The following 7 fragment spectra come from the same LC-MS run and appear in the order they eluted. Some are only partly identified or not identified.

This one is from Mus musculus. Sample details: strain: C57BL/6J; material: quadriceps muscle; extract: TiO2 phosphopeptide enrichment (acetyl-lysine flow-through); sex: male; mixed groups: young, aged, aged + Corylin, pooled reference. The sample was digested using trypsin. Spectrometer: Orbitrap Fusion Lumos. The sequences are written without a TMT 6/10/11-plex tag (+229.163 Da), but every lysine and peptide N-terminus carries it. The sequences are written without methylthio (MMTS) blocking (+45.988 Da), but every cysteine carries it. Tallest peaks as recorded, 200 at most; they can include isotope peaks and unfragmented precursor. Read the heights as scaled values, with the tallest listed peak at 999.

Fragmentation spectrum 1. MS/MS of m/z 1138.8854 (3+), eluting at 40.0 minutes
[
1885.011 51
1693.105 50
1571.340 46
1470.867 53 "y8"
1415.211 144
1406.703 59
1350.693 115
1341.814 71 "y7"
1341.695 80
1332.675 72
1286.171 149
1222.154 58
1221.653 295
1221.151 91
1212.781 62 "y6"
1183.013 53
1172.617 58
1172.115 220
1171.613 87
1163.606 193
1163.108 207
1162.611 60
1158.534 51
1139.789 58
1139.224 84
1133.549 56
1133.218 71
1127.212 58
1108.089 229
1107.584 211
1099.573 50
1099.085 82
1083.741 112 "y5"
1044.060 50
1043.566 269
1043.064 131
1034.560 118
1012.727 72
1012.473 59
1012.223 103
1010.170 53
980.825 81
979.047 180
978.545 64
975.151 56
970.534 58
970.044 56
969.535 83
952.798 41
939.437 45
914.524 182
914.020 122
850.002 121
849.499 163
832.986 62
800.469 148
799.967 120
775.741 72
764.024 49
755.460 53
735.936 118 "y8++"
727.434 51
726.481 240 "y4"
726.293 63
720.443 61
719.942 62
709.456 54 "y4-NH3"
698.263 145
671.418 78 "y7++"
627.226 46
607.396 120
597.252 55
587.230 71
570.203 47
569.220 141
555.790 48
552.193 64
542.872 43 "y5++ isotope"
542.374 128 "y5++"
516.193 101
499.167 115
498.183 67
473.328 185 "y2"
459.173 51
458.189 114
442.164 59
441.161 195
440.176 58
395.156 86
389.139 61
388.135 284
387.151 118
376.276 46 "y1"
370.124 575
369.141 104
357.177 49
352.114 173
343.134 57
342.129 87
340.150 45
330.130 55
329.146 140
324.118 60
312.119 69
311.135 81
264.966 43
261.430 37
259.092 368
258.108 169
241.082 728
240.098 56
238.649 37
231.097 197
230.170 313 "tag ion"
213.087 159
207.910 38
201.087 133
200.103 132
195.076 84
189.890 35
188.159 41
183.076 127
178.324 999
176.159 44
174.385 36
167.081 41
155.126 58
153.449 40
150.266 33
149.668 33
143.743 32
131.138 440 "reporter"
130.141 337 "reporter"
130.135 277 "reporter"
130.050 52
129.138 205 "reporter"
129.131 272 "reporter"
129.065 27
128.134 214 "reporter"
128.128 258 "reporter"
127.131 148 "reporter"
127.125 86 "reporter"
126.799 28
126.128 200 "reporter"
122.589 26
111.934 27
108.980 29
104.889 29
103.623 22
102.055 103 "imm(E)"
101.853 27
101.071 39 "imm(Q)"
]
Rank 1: S(ph)DEETEQVEEEAQEEEEKPRPK with an M+2 precursor [55%]; or SDEET(ph)EQVEEEAQEEEEKPRPK with an M+2 precursor [30%]
Measured neutral mass: 3413.634 Da (M+2 peak)

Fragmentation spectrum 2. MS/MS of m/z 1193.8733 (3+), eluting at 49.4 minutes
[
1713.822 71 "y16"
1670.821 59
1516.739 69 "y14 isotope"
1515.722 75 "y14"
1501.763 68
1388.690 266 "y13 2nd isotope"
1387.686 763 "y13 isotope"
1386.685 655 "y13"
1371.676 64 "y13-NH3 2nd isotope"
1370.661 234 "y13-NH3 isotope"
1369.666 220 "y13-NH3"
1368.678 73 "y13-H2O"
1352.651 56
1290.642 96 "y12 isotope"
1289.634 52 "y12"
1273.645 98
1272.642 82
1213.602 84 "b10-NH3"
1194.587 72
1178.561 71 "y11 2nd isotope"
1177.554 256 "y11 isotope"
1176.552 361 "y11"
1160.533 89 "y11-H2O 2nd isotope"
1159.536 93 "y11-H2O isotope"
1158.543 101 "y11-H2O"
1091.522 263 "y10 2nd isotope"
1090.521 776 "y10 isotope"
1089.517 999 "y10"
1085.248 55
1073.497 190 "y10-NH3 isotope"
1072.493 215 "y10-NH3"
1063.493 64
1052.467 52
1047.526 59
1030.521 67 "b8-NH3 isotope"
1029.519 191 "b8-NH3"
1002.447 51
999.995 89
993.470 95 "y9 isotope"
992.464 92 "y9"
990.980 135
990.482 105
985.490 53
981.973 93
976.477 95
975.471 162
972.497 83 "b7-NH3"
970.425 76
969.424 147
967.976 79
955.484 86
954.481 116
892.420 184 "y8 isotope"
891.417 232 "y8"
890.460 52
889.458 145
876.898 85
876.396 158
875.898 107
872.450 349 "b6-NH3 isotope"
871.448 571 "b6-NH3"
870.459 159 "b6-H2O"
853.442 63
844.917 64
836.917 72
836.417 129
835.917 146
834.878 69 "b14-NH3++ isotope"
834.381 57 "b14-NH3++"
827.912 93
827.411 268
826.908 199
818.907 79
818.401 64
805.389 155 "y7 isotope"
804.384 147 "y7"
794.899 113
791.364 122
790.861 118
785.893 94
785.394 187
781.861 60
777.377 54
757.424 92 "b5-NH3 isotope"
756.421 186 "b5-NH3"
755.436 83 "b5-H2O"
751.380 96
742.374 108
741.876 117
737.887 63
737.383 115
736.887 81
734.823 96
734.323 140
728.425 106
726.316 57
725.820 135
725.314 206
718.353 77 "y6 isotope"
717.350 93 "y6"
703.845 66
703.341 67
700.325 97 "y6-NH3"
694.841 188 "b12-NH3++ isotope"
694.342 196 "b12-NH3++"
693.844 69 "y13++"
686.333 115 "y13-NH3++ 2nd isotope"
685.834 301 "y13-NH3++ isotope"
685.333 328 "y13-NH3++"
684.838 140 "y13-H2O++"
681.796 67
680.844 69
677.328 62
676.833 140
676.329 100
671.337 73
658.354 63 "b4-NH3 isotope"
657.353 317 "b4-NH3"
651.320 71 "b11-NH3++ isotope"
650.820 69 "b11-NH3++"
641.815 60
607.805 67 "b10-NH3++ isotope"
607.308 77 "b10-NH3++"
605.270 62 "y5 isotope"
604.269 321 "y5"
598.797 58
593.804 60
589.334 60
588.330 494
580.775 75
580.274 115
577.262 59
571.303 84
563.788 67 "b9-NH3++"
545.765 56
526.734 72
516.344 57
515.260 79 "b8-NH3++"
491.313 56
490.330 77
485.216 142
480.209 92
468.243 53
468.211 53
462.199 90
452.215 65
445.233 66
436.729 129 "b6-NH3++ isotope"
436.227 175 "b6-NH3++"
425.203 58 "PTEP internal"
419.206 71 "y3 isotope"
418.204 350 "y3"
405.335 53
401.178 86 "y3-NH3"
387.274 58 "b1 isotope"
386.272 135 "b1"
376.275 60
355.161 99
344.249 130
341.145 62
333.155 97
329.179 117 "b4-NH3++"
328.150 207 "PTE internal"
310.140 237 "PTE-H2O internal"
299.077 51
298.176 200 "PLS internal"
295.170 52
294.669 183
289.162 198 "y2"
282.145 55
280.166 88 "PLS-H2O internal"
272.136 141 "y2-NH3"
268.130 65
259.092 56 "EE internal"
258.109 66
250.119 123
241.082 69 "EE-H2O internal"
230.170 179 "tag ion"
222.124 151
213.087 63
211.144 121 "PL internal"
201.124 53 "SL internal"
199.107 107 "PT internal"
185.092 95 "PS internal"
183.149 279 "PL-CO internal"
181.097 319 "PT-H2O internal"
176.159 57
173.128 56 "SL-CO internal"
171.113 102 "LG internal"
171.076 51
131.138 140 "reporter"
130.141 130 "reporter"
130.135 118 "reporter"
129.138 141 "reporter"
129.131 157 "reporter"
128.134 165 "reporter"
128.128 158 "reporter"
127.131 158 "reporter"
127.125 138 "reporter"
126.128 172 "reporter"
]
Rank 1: RSNSVDTGPSSSLS(ph)T(ph)PTEPLSPTSSLGEERN with an M+1 precursor [25%]; or RSNSVDTGPSS(ph)SLST(ph)PTEPLSPTSSLGEERN with an M+1 precursor [10%]; or RSNSVDTGPSSS(ph)LST(ph)PTEPLSPTSSLGEERN with an M+1 precursor [10%]; or RSNSVDTGPSS(ph)S(ph)LSTPTEPLSPTSSLGEERN with an M+1 precursor [5%]
Measured neutral mass: 3578.598 Da (M+1 peak)

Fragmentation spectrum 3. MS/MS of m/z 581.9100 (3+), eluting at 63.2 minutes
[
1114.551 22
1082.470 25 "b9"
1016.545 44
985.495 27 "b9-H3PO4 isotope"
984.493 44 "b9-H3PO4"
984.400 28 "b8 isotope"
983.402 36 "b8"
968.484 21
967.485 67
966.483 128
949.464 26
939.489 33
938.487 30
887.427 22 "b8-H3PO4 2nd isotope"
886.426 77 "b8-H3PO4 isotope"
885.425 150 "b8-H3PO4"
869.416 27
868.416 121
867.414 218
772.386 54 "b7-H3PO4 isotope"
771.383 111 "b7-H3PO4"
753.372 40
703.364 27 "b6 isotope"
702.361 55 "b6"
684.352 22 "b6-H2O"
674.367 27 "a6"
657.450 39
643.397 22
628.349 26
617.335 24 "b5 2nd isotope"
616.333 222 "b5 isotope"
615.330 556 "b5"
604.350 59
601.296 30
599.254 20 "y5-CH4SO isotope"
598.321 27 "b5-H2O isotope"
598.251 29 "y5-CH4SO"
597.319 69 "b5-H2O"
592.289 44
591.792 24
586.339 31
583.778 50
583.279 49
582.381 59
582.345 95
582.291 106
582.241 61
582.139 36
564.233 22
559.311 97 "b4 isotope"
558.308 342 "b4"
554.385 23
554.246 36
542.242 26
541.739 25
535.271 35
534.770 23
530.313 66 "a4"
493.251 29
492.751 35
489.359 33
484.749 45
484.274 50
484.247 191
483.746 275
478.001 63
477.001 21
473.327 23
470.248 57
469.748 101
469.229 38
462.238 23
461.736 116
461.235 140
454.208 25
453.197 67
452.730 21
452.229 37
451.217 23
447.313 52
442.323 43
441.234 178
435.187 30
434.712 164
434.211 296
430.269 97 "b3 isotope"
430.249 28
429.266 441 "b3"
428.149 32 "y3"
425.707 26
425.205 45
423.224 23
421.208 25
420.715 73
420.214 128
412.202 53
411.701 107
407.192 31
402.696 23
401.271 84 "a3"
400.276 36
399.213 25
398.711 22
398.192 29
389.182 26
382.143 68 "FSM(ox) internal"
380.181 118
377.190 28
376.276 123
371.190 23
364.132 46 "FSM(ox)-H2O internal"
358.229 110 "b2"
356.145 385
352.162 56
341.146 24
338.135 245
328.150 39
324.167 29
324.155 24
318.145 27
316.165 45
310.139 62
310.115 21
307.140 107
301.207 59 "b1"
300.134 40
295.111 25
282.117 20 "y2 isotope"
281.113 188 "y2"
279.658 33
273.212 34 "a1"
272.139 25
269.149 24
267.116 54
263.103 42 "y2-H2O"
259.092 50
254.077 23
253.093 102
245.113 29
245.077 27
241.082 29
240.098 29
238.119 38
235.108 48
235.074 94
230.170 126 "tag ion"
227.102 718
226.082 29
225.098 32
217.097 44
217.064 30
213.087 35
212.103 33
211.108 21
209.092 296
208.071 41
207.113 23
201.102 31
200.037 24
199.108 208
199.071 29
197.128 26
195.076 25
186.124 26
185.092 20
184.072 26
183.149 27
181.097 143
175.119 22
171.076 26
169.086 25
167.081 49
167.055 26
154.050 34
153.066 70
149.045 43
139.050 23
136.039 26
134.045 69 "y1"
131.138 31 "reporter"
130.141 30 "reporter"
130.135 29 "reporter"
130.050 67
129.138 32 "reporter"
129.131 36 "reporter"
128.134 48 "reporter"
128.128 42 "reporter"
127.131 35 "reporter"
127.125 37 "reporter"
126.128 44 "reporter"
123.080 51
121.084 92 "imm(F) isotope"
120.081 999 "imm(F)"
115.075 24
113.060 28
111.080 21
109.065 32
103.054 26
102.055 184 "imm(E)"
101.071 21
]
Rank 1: AGAEGSS(ph)NVFSM(ox)FD [95%]
Theoretical neutral mass: 1742.7062 Da; Measured neutral mass: 1742.708 Da

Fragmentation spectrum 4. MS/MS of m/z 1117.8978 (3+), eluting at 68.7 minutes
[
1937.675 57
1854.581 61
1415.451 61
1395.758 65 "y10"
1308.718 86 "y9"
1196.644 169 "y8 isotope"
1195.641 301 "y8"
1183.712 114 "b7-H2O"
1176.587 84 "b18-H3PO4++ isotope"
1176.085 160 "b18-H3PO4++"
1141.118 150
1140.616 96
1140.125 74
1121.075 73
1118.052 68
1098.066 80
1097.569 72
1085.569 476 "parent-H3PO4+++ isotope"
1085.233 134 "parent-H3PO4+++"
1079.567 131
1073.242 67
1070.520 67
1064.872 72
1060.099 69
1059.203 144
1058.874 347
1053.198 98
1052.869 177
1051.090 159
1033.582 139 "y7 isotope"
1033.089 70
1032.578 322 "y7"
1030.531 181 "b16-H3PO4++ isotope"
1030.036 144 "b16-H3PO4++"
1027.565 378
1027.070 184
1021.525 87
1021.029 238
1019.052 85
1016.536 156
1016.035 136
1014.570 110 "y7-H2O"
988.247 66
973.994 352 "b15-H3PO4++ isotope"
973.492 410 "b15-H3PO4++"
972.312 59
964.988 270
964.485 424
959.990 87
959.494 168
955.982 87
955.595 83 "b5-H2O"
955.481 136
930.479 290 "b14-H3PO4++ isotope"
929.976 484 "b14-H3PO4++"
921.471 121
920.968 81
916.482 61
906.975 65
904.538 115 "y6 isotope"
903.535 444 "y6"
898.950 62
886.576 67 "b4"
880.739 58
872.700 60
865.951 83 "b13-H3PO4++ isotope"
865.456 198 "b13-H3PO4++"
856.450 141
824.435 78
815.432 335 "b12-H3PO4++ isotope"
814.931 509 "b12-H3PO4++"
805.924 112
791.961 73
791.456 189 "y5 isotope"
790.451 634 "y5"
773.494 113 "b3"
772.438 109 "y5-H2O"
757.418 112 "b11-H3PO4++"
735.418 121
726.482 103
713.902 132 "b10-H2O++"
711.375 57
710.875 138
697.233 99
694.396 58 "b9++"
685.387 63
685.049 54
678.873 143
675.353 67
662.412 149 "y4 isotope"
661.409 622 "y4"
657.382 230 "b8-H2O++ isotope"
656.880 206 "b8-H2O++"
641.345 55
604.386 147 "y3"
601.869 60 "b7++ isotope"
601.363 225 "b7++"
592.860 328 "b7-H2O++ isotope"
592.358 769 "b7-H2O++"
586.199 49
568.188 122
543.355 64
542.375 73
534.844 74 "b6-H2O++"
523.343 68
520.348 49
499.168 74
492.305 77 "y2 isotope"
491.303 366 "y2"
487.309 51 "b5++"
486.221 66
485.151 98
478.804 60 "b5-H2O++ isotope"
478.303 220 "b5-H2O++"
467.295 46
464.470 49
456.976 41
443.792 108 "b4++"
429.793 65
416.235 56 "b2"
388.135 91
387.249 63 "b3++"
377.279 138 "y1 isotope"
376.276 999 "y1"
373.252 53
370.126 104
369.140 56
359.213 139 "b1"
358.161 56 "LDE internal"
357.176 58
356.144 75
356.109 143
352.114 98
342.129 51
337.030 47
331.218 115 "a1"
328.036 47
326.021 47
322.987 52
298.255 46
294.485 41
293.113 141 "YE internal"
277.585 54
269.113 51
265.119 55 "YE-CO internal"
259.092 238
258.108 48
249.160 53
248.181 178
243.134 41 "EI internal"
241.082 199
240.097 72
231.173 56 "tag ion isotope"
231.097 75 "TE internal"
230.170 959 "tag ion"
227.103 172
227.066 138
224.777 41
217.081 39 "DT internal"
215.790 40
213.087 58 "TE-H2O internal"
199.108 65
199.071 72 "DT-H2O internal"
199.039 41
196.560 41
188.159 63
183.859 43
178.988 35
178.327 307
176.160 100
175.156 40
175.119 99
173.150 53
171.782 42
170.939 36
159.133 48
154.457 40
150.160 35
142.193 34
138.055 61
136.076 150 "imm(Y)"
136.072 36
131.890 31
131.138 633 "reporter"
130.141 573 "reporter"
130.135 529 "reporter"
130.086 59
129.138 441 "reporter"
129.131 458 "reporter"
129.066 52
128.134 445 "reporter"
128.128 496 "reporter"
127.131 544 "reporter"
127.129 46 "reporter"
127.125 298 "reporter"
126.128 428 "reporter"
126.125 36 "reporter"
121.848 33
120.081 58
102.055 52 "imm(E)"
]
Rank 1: EGKLSLDEGGS(ph)DTESLYEIEGLN(deam)K [90%]
Theoretical neutral mass: 3350.6627 Da; Measured neutral mass: 3350.672 Da

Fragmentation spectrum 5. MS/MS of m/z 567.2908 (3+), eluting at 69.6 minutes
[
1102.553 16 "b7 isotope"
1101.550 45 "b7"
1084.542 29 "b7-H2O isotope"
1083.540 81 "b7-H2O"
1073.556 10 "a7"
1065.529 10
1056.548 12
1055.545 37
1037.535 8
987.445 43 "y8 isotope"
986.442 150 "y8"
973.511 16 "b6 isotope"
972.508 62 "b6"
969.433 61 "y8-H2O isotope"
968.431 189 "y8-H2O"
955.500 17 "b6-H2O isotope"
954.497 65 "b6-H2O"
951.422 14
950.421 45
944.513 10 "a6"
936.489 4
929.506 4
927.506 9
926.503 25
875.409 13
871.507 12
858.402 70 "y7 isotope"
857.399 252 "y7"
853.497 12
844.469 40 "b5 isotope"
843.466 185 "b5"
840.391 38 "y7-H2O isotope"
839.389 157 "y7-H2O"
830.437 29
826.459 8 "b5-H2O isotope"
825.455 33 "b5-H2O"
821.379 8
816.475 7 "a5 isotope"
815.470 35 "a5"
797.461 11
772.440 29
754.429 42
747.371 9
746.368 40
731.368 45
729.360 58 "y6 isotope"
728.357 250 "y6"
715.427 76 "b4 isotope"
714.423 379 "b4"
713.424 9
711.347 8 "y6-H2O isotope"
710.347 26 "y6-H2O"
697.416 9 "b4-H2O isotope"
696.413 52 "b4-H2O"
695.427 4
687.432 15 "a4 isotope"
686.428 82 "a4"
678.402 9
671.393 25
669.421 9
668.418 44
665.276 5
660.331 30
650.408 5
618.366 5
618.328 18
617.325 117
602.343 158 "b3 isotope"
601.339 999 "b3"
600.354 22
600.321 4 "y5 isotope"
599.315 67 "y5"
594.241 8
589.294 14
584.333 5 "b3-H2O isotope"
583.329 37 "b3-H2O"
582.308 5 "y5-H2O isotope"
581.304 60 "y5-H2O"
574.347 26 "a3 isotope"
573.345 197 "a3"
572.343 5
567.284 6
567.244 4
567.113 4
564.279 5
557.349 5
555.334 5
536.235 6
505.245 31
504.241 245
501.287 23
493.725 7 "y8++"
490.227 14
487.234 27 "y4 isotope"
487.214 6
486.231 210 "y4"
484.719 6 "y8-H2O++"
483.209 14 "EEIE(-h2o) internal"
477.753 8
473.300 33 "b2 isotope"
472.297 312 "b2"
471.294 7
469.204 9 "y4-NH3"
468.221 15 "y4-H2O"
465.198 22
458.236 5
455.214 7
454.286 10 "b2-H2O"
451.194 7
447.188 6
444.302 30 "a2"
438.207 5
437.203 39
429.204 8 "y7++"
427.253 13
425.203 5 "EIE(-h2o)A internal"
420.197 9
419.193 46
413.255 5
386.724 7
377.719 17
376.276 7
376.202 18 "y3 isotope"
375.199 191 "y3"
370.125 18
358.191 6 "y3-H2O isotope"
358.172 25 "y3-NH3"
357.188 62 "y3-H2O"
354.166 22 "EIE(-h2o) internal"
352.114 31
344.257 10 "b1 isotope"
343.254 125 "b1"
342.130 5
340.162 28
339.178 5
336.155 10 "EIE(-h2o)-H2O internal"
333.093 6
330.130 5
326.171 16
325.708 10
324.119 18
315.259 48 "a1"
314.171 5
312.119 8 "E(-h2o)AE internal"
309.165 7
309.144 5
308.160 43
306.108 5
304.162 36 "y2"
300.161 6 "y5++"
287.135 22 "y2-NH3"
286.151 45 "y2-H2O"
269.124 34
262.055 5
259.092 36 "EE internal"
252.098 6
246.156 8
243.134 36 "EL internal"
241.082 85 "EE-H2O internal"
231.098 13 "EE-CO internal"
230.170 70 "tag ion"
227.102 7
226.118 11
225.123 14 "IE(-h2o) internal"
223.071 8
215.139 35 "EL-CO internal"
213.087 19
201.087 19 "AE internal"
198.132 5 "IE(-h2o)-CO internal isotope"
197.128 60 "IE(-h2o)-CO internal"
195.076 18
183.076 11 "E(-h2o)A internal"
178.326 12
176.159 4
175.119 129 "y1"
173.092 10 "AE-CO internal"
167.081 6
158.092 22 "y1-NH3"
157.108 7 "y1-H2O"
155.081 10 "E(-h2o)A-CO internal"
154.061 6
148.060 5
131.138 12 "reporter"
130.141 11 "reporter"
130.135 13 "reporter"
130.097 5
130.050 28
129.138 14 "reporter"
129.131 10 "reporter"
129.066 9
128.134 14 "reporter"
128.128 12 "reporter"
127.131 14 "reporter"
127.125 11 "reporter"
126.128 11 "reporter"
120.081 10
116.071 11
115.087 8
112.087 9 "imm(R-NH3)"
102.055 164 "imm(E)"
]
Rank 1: IEELEEEIE(-h2o)AER [30%]; or IEELEEELE(-h2o)AER [30%]; or IEELEEE(-h2o)IEAER [20%]
Measured neutral mass: 1698.851 Da

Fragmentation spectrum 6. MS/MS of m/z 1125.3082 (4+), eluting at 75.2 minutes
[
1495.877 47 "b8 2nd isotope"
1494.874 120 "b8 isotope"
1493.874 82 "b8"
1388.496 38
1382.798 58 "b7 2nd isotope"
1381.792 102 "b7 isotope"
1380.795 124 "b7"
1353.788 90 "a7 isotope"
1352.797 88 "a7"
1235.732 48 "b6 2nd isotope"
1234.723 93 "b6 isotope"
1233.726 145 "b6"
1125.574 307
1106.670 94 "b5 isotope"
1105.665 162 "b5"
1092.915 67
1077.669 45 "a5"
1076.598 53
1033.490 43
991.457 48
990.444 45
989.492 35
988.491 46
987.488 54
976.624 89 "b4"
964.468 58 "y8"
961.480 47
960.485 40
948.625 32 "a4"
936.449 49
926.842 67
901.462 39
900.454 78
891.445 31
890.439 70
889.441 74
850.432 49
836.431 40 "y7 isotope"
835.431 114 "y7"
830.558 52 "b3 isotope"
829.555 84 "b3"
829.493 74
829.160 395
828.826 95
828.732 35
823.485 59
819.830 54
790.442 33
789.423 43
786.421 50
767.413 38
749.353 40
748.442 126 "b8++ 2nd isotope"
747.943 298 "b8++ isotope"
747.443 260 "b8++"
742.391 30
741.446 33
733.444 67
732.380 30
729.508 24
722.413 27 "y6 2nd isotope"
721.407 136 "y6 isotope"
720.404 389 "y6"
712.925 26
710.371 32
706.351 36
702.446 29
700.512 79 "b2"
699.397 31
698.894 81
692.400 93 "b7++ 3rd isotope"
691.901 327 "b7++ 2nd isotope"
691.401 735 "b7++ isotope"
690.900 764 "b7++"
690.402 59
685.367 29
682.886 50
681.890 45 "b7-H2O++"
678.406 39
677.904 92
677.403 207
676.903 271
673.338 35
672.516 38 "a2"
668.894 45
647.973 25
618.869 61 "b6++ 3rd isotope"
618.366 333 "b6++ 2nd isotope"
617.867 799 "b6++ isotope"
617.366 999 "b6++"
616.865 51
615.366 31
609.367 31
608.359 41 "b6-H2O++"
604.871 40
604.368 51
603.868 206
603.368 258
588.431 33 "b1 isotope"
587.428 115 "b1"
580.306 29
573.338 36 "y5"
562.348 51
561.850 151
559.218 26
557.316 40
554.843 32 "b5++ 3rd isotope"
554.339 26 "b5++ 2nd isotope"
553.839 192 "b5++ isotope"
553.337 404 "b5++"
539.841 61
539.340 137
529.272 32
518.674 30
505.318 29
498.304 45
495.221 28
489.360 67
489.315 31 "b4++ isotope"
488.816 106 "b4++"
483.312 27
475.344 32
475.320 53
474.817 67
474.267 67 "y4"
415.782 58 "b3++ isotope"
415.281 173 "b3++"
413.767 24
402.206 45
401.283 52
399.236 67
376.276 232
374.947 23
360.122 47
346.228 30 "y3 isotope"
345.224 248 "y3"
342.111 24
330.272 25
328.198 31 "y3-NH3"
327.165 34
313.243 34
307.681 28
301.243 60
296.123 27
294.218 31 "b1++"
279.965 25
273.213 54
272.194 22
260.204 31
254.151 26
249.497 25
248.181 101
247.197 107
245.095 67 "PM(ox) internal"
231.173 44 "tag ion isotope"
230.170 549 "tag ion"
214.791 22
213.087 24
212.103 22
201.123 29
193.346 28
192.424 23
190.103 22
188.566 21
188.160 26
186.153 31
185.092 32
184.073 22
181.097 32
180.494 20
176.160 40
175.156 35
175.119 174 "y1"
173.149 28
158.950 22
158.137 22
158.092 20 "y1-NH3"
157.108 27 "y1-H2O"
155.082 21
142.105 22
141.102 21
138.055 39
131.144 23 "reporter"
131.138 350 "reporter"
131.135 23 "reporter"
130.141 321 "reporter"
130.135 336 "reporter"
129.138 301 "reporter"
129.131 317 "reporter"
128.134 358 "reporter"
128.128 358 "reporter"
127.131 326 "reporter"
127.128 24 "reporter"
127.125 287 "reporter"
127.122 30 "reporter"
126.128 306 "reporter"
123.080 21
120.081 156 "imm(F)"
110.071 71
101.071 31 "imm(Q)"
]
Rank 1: KIEFEQFLPM(ox)MQAIS(ph)NNKDQGGY(ph)EDFVEGLR with an M+1 precursor [40%]; or KIEFEQFLPMM(ox)QAIS(ph)NNKDQGGY(ph)EDFVEGLR with an M+1 precursor [35%]; or KIEFEQFLPM(ox)MQAIS(ph)N(deam)NKDQGGY(ph)EDFVEGLR [5%]
Measured neutral mass: 4497.204 Da (M+1 peak)

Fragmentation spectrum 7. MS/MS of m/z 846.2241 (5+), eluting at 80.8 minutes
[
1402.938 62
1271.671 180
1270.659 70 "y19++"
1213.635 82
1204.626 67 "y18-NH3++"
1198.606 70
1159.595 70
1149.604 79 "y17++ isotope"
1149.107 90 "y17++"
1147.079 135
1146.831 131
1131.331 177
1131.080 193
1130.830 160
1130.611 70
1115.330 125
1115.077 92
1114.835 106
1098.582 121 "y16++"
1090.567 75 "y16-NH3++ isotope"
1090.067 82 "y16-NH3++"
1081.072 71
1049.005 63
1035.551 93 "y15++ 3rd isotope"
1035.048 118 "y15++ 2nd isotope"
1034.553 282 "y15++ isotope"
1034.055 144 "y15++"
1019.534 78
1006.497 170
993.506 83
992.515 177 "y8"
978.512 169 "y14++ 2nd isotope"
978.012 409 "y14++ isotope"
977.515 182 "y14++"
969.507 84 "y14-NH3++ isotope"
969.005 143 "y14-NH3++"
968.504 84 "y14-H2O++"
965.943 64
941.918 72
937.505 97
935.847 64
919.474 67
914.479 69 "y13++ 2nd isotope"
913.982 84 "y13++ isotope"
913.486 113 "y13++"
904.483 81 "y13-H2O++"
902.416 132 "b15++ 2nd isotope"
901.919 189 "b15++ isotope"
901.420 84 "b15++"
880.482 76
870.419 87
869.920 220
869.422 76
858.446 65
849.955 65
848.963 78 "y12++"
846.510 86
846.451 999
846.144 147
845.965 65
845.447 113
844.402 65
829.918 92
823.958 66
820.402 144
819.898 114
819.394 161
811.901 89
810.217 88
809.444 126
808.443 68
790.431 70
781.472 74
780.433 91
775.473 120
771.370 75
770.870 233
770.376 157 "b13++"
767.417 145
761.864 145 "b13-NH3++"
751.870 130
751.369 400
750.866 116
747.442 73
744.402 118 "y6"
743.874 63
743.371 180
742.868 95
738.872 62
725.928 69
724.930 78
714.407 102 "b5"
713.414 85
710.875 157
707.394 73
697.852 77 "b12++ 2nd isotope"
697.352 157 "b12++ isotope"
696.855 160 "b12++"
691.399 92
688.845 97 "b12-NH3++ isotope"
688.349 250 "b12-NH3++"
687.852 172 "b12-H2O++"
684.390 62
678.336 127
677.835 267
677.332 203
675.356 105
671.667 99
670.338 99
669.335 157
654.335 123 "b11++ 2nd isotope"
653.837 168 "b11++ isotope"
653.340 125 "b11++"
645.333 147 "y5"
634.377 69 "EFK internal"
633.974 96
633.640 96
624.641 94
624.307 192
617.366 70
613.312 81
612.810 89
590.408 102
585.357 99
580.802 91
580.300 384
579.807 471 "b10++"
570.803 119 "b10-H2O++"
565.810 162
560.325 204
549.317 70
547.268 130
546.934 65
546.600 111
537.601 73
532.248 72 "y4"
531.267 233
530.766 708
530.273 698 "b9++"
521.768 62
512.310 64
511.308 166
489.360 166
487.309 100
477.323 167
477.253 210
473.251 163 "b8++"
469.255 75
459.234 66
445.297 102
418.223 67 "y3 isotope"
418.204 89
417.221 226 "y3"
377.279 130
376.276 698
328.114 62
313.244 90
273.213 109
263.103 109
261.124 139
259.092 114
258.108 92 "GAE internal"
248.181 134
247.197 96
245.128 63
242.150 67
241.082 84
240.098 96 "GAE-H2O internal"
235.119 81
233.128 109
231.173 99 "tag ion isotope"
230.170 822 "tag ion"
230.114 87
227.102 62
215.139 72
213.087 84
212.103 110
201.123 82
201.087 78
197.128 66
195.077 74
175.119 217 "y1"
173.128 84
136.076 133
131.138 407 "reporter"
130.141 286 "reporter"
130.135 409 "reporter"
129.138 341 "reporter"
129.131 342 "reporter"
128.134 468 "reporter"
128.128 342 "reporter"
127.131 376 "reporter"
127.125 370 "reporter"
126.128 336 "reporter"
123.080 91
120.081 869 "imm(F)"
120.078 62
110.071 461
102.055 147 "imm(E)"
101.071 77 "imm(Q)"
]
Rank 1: RAGAEGSSNVFSM(ox)FDQTQ(deam)IQEFKEAFTVIDQNR with an M+1 precursor [35%]; or RAGAEGSSNVFSM(ox)FDQTQIQEFKEAFTVIDQNR with an M+2 precursor [30%]; or RAGAEGSSNVFSM(ox)FDQTQIQ(deam)EFKEAFTVIDQNR with an M+1 precursor [15%]; or RAGAEGSSNVFSM(ox)FDQ(deam)TQIQEFKEAFTVIDQNR with an M+1 precursor [5%]
Measured neutral mass: 4226.084 Da (M+1 peak)